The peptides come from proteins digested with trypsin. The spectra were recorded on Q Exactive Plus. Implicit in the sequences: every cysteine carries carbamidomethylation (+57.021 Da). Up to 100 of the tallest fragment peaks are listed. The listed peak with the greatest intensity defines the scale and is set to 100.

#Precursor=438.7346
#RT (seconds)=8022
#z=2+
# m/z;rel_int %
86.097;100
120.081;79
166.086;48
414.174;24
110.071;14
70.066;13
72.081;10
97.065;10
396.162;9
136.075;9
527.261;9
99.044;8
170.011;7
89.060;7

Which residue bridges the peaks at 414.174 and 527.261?
The difference is 113.087, which corresponds to leucine or isoleucine (L/I), residue mass 113.084.

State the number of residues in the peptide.
7 residues in total.

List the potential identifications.
1. EFHIIAF (0.90)

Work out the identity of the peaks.
86.097 [Imm-L/I]; 110.071 [Imm-H]; 120.081 [Imm-F]; 166.086 [y1]; 396.162 [b3-H2O]; 414.174 [b3]; 527.261 [b4]

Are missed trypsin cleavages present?
None present.

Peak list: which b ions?
b3 and b4.